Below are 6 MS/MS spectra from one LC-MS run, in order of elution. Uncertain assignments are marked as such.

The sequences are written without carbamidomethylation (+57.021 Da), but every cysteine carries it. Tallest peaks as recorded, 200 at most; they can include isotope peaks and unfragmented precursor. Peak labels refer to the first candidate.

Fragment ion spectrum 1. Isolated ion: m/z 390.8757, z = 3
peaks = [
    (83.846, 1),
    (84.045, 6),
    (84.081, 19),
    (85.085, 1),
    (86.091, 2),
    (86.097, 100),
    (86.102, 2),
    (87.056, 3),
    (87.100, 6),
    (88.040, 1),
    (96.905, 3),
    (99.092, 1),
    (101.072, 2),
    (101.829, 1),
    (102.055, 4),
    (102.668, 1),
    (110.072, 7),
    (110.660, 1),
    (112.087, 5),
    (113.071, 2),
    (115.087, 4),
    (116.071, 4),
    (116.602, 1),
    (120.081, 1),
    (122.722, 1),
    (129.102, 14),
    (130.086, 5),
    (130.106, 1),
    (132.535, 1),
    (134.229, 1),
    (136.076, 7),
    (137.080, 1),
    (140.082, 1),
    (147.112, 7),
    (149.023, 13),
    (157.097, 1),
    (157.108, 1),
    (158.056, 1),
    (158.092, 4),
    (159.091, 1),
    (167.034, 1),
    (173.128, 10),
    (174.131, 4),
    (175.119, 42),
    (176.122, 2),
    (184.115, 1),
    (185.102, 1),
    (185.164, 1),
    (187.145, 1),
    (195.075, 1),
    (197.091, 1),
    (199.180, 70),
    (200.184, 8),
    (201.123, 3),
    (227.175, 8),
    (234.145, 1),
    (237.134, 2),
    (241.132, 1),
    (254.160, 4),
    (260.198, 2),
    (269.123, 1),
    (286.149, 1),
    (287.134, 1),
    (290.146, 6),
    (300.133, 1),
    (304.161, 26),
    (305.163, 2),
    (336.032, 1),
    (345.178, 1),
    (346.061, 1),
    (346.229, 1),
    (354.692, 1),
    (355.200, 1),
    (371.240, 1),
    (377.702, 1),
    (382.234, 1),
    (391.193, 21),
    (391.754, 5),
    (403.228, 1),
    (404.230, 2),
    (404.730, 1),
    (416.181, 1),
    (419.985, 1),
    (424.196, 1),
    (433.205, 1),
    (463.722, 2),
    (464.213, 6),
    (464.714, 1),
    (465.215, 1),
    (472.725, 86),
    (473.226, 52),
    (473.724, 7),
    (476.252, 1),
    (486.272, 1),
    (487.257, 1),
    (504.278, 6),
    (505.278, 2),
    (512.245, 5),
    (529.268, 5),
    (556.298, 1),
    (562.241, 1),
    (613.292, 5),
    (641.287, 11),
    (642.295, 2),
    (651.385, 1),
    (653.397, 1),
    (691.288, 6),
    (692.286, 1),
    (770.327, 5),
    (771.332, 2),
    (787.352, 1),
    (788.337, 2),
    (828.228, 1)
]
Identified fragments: none made
Call: no confident match

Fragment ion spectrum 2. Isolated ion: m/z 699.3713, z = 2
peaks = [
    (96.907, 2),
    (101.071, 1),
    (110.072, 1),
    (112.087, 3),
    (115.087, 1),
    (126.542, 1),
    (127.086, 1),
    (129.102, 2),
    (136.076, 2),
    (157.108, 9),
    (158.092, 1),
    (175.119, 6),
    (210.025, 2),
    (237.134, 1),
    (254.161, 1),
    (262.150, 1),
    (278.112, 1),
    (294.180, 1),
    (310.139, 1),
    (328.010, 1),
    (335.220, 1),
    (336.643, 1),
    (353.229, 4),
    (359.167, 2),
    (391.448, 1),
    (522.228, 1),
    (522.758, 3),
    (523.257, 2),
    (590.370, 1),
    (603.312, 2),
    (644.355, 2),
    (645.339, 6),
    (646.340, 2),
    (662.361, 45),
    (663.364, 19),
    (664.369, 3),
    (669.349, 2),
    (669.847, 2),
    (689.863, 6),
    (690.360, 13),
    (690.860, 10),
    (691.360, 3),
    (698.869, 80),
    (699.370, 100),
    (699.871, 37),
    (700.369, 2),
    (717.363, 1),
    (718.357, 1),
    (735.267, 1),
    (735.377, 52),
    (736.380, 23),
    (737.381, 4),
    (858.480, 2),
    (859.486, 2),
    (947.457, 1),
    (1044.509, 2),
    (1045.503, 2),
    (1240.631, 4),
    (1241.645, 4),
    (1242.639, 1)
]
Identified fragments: R-NH3 immonium (112.087) | Y immonium (136.076) | y1-H2O (157.108) | y1-NH3 (158.092) | y1 (175.119) | b2-NH3 (237.134) | b2 (254.161) | y2 (262.150) | YN internal (278.112) | PVP internal (294.180) | PPD internal (310.139) | b3-H2O (335.220) | b3 (353.229) | y3-NH3 (359.167) | y4-NH3 (522.228) | y9++ (522.758) | y9++ 13C (523.257) | PVPPDP internal (603.312) | b6-H2O (644.355) | b6-NH3 (645.339) | b6-NH3 13C (646.340) | b6 (662.361) | b6 13C (663.364) | b6 13C2 (664.369) | p-H2O++ (689.863) | p-NH3++ (690.360) | p-NH3++ 13C (690.860) | p-NH3++ 13C2 (691.360) | p++ (698.869) | p++ 13C (699.370) | p++ 13C2 (699.871) | p++ 13C3 (700.369) | y6-H2O (717.363) | y6-NH3 (718.357) | y6 (735.377) | y6 13C (736.380) | y6 13C2 (737.381) | b8 (858.480) | b8 13C (859.486) | y8 (947.457) | y9 (1044.509) | y11 (1240.631) | y11 13C (1241.645) | y11 13C2 (1242.639)
Call: RPVPPDPVYNSR as its M+1 isotope
Match probability: 99%
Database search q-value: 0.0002

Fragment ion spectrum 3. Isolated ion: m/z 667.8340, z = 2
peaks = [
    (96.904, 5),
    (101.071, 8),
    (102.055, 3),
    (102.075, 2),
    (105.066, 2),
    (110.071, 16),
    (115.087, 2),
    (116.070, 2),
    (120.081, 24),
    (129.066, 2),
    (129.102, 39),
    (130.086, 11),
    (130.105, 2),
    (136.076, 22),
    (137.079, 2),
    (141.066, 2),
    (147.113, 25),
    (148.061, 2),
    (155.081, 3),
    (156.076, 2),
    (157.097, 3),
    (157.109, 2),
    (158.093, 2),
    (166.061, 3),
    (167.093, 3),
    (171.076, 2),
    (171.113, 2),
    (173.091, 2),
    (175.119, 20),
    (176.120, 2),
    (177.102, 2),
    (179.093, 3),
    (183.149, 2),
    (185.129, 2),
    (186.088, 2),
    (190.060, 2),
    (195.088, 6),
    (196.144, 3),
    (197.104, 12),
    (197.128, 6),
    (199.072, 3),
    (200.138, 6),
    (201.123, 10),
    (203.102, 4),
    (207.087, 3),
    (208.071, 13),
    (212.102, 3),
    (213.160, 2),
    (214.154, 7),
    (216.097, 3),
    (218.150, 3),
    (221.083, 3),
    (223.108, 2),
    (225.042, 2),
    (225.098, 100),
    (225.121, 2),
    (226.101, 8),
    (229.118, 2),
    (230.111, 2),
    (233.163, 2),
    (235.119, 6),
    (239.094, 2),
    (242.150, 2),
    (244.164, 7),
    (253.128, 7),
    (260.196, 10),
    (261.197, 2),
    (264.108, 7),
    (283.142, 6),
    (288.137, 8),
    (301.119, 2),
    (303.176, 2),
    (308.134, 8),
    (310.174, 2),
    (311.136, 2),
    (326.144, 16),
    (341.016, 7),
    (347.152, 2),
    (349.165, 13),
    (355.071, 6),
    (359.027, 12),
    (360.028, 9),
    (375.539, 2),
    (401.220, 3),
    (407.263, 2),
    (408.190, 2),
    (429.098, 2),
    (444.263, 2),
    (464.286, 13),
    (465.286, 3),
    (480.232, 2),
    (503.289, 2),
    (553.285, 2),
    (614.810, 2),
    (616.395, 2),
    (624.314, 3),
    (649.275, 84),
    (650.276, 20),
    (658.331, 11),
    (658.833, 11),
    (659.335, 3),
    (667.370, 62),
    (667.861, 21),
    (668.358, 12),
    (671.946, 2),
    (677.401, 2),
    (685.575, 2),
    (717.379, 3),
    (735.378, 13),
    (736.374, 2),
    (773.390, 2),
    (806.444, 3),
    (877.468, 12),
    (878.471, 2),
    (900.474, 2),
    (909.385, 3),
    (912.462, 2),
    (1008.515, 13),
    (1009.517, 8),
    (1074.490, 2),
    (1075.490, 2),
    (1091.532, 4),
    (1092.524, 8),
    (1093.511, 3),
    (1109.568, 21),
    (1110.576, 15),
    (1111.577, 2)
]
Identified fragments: E immonium (102.055) | H immonium (110.071) | F immonium (120.081) | y1-H2O (129.102) | y1-NH3 (130.086) | y1-H2O 13C (130.105) | y1 (147.113) | VG internal (157.097) | a2 (197.104) | b2-H2O (207.087) | b2 (225.098) | b2 13C (226.101) | y2 (260.196) | y2 13C (261.197) | b3-H2O (308.134) | b3 (326.144) | y3 (407.263) | y4 (464.286) | y4 13C (465.286) | y11-H2O++ (614.810) | p-H2O++ (658.331) | p-H2O++ 13C (658.833) | p-H2O++ 13C2 (659.335) | y6 (677.401) | y7 (806.444) | y8 (877.468) | y8 13C (878.471) | b9-H2O (909.385) | y9 (1008.515) | y9 13C (1009.517) | y10-H2O (1091.532) | y10-NH3 (1092.524) | y10 (1109.568) | y10 13C (1110.576) | y10 13C2 (1111.577)
Call: SHTMAENVGFIK as its M+1 isotope
Match probability: 99%
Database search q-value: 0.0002

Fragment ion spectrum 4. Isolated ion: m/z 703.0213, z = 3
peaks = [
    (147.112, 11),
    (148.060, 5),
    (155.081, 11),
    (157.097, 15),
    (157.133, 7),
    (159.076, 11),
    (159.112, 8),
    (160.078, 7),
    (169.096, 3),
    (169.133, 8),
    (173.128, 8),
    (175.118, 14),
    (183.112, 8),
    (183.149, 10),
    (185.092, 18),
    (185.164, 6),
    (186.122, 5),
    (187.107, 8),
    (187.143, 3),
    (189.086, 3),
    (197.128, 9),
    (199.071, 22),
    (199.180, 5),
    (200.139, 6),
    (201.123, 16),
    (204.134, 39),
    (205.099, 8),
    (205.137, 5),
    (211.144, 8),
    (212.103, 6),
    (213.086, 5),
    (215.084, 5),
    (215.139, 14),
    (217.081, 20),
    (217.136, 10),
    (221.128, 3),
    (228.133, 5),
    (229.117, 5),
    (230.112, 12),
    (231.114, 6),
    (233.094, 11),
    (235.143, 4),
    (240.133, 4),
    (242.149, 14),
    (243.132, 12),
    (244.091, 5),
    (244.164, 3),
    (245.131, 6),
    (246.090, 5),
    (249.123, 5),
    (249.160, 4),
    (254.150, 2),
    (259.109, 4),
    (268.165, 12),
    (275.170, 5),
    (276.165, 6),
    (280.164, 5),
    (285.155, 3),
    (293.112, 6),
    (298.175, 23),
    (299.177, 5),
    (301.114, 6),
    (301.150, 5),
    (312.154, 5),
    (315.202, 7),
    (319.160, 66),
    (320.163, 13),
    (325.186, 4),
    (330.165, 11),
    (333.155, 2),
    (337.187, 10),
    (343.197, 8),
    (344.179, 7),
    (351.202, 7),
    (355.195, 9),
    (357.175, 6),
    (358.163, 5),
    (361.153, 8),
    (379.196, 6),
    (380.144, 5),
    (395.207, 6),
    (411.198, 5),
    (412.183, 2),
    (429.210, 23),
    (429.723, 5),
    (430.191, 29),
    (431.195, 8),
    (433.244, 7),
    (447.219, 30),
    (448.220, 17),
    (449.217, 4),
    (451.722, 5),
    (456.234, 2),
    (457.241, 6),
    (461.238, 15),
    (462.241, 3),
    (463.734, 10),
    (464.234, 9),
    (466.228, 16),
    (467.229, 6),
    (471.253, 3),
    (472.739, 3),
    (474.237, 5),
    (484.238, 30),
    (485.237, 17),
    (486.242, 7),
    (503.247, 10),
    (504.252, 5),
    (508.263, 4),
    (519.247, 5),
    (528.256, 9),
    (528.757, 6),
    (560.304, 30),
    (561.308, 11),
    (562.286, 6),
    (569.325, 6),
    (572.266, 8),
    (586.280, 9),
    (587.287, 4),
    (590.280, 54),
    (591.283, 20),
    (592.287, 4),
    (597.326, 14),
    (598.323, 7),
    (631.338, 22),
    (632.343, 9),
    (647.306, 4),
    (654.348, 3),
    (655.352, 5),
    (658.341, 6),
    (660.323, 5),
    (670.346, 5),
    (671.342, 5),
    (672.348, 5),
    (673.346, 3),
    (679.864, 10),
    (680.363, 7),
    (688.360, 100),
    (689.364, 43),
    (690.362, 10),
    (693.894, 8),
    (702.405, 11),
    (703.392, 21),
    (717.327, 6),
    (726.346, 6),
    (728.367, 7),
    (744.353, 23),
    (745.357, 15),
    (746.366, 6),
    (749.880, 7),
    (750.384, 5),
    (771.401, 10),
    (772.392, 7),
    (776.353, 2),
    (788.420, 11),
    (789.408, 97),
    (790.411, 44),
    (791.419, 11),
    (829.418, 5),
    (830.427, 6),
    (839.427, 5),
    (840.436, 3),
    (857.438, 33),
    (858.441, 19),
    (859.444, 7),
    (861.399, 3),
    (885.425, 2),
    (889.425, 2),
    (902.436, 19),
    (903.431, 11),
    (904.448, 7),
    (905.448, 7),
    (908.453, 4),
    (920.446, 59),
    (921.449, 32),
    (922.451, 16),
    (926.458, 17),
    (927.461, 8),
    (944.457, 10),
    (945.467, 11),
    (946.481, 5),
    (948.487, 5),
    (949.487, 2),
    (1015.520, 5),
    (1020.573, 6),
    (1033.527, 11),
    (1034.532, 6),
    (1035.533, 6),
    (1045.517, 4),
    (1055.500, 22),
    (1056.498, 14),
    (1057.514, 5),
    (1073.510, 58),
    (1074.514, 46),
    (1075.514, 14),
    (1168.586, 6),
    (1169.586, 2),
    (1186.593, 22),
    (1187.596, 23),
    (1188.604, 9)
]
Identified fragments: y1 (147.112) | PG internal (155.081) | a2 (157.097) | TG internal (159.076) | LS-CO internal (173.128) | LS-H2O internal (183.112) | PI-CO internal (183.149) | b2 (185.092) | y2-H2O (186.122) | y2-NH3 (187.107) | SE-CO internal (189.086) | SE-H2O internal (199.071) | LS internal (201.123) | y2 (204.134) | MT-CO internal (205.099) | y2 13C (205.137) | PI internal (211.144) | TGA-H2O internal (212.103) | MT-H2O internal (215.084) | EI-CO internal (215.139) | SE internal (217.081) | IM-CO internal (217.136) | TGA internal (230.112) | MT internal (233.094) | IQ internal (242.149) | EI internal (243.132) | QN(+0.98) internal (244.091) | IM internal (245.131) | PGL internal (268.165) | b3-H2O (280.164) | YE internal (293.112) | b3 (298.175) | b3 13C (299.177) | QN(+0.98)G internal (301.114) | y3-H2O (301.150) | LSE-H2O internal (312.154) | y3 (319.160) | y3 13C (320.163) | LSE internal (330.165) | TGAI internal (343.197) | PGLS internal (355.195) | IQN(+0.98) internal (357.175) | MTGA internal (361.153) | y8++ (395.207) | y4-H2O (429.210) | y4-NH3 (430.191) | y4-NH3 13C (431.195) | a4 (433.244) | y4 (447.219) | y4 13C (448.220) | y9-H2O++ (451.722) | b4 (461.238) | b4 13C (462.241) | PGLSE internal (484.238) | PGLSE internal 13C (485.237) | PGLSE internal 13C2 (486.242) | PIYE internal (503.247) | PIYE internal 13C (504.252) | y10-H2O++ (508.263) | y5 (560.304) | y5 13C (561.308) | a5 (562.286) | b5-H2O (572.266) | b5 (590.280) | b5 13C (591.283) | b5 13C2 (592.287) | PGLSEI internal (597.326) | y6 (631.338) | y6 13C (632.343) | y7 (688.360) | y7 13C (689.364) | y7 13C2 (690.362) | b7-H2O (726.346) | b7 (744.353) | b7 13C (745.357) | b7 13C2 (746.366) | y15-H2O++ (749.880) | y15-H2O++ 13C (750.384) | y8-H2O (771.401) | y8 (789.408) | y8 13C (790.411) | y8 13C2 (791.419) | b8-H2O (839.427) | b8-H2O 13C (840.436) | b8 (857.438) | b8 13C (858.441) | b8 13C2 (859.444) | y9-H2O (902.436) | y9 (920.446) | y9 13C (921.449) | y9 13C2 (922.451) | b9-H2O (926.458) | b9-H2O 13C (927.461) | y10-H2O (1015.520) | y10 (1033.527) | y10 13C (1034.532) | y10 13C2 (1035.533) | a10 (1045.517) | b10-H2O (1055.500) | b10-H2O 13C (1056.498) | b10 (1073.510) | b10 13C (1074.514) | b10 13C2 (1075.514) | b11-H2O (1168.586) | b11-H2O 13C (1169.586) | b11 (1186.593) | b11 13C (1187.596) | b11 13C2 (1188.604)
Call: SPIYEPGLSEIMTGAIQN(+0.98)GK as its M+1 isotope
Match probability: 90%

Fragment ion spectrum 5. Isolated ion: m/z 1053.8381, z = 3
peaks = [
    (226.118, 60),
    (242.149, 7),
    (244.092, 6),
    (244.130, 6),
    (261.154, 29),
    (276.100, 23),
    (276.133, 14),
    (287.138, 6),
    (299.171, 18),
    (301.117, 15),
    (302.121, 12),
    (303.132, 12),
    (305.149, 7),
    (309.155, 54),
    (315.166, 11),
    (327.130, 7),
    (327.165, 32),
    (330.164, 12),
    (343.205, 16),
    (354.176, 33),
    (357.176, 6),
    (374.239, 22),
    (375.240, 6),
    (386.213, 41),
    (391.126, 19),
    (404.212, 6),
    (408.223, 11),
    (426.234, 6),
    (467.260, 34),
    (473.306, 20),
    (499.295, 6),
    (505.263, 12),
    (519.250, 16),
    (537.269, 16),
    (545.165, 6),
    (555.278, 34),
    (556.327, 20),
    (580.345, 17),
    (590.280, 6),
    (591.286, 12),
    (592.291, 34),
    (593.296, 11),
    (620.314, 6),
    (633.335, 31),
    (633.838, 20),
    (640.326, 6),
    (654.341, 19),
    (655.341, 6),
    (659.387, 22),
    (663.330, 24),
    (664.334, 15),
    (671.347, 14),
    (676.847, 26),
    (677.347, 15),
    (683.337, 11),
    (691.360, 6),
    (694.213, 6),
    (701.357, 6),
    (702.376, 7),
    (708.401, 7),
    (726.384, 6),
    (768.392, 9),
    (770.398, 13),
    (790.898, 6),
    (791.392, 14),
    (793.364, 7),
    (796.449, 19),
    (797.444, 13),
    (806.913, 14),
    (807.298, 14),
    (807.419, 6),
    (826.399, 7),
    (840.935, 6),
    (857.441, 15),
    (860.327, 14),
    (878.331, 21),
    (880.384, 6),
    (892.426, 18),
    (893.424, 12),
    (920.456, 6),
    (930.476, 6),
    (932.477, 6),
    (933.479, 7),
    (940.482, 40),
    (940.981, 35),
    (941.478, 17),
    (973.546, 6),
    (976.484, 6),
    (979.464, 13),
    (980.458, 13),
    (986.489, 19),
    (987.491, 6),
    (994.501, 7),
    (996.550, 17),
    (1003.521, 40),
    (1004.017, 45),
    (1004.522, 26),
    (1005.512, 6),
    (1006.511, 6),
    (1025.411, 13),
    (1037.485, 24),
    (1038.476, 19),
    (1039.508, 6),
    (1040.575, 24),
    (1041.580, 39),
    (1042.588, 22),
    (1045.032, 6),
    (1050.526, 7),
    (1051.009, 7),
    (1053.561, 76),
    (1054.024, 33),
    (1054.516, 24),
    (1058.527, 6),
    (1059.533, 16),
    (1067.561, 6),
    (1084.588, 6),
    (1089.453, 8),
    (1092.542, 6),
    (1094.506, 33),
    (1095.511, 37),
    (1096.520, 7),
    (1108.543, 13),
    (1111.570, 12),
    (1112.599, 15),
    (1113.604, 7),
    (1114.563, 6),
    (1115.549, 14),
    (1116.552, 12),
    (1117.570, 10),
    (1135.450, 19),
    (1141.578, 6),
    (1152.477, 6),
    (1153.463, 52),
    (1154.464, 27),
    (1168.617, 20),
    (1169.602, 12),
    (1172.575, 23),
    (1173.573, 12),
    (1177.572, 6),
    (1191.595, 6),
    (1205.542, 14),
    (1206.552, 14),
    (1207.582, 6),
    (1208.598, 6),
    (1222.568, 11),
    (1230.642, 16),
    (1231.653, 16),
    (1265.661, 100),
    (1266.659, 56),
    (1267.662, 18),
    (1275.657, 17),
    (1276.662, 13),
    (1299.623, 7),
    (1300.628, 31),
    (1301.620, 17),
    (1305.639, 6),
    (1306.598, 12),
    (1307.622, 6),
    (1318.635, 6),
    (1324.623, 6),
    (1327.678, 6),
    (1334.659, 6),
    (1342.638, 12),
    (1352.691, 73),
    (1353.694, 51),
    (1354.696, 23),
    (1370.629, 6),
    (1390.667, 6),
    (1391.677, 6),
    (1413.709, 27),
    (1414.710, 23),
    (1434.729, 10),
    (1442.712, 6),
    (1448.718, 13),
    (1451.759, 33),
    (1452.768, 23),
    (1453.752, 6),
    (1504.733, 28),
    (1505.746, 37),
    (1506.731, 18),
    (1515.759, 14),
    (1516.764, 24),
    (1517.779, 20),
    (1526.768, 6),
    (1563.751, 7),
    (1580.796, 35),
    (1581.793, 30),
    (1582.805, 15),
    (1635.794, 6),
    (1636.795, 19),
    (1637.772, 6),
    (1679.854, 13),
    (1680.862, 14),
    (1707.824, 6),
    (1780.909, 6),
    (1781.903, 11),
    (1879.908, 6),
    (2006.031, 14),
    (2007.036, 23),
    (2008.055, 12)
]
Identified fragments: GAD internal (244.092) | y2-NH3 (244.130) | y2 (261.154) | b3 (276.100) | PQT-H2O internal (309.155) | b4-CH4SO (327.130) | PQT internal (327.165) | TVQ(+0.98) internal (330.164) | y3 (374.239) | y3 13C (375.240) | b4 (391.126) | PQTV internal (426.234) | y4 (473.306) | b6-NH3 (545.165) | PQTVQ(+0.98) internal (555.278) | y11++ (633.335) | y11++ 13C (633.838) | PQTVQ(+0.98)V internal (654.341) | PQTVQ(+0.98)V internal 13C (655.341) | y5 (659.387) | y12++ (676.847) | y12++ 13C (677.347) | y13++ (726.384) | y14++ (790.898) | y14++ 13C (791.392) | y6 (796.449) | b9-NH3 (860.327) | y18-H2O++ (994.501) | y8 (996.550) | y18++ (1003.521) | y18++ 13C (1004.017) | y18++ 13C2 (1004.522) | y19-NH3++ (1059.533) | y9 (1111.570) | b11-H2O (1135.450) | y20++ (1141.578) | b11 (1153.463) | b11 13C (1154.464) | y10 (1168.617) | y11 (1265.661) | y11 13C (1266.659) | y11 13C2 (1267.662) | y24++ (1327.678) | y12-H2O (1334.659) | y12 (1352.691) | y12 13C (1353.694) | y12 13C2 (1354.696) | y13-NH3 (1434.729) | y13 (1451.759) | y13 13C (1452.768) | y14-NH3 (1563.751) | y14 (1580.796) | y14 13C (1581.793) | y14 13C2 (1582.805) | y15 (1679.854) | y15 13C (1680.862) | y16 (1780.909) | y16 13C (1781.903) | y18 (2006.031) | y18 13C (2007.036) | y18 13C2 (2008.055)
Call: M(+15.99)GADNGMLAFEPQTVQ(+0.98)VSPGDTVHWVINK as its M+1 isotope
Match probability: 90%

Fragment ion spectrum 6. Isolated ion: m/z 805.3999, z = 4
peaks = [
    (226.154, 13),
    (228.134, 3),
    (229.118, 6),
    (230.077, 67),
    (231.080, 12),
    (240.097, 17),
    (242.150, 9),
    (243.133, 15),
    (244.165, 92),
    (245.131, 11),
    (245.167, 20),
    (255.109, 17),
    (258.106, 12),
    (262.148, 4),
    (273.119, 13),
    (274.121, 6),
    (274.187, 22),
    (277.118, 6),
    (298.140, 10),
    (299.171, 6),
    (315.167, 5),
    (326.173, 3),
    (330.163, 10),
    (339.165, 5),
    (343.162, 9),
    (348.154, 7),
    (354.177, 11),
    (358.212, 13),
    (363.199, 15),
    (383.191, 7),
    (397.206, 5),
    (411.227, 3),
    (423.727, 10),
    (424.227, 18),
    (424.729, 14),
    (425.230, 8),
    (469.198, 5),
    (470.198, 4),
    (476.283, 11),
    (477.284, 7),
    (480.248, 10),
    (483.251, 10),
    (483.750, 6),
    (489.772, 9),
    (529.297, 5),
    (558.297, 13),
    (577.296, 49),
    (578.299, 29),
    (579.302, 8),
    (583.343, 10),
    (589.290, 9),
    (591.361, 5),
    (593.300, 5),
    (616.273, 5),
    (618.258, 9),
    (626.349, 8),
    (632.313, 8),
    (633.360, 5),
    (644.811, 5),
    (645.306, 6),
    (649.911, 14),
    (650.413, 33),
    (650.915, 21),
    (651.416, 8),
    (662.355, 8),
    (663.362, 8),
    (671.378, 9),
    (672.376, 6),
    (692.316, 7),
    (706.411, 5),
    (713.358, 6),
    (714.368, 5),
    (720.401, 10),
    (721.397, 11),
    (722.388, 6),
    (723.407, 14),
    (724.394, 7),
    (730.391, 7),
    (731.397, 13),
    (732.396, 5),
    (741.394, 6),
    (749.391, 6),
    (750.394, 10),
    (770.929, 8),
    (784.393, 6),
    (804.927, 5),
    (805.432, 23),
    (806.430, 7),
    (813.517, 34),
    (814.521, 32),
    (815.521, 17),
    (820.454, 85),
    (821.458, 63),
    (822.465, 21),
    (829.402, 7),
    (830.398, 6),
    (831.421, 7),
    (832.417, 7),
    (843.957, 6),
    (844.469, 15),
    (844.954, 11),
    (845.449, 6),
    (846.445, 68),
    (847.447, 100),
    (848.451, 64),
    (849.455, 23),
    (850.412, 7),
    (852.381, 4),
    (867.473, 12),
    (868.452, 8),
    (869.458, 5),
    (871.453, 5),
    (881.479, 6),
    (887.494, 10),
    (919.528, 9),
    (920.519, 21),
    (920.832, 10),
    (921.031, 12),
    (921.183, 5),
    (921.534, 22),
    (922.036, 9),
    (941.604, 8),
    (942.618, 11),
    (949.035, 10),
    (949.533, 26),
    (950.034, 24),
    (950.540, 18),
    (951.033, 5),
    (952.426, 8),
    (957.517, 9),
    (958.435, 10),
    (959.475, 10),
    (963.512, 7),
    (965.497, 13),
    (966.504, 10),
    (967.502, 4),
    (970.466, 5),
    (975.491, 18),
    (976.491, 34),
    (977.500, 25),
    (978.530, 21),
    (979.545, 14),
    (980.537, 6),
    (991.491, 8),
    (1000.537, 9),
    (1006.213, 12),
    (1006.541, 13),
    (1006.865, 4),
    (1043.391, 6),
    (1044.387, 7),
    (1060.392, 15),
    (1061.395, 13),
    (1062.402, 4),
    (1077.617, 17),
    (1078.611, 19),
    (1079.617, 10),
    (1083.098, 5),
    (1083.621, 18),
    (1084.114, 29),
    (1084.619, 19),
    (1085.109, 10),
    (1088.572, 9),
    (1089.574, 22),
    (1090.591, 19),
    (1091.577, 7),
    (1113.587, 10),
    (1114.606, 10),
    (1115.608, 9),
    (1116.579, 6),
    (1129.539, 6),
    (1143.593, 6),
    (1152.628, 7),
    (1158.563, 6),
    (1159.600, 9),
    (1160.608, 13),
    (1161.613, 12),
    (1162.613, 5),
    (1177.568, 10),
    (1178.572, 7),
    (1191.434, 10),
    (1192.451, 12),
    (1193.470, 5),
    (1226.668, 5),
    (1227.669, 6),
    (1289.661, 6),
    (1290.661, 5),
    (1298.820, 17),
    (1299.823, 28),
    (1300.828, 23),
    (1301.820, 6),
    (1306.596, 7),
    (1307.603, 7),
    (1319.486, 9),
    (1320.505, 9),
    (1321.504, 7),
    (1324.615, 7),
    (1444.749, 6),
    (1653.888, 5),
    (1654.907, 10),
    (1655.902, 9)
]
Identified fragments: y2 (274.187) | y8++ (483.251) | y8++ 13C (483.750) | b6 (583.343) | y10++ (589.290) | y5 (632.313) | y11-H2O++ (644.811) | y11-NH3++ (645.306) | y15-NH3++ (852.381) | y7 (868.452) | y7 13C (869.458) | y8 (965.497) | y8 13C (966.504) | y8 13C2 (967.502) | y10 (1177.568) | y10 13C (1178.572) | y11 (1306.596) | y11 13C (1307.603)
Call: VALGEIIPALDFEEDGEIEPDPHVWGDVR as its M+1 isotope
Match probability: 90%
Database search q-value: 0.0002

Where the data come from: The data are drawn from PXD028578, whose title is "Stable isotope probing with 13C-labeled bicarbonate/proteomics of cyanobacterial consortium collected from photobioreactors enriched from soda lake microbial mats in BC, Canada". Sample details: organism: cyanobacterial consortium (Candidatus Phormidium alkaliphilum with heterotrophic bacteria); material: cell pellet; treatment: 13C-bicarbonate (2% 13C); setting: stirred photobioreactor, 16:8 h light:dark. For digestion, trypsin was used. Acquired on Q Exactive with HCD.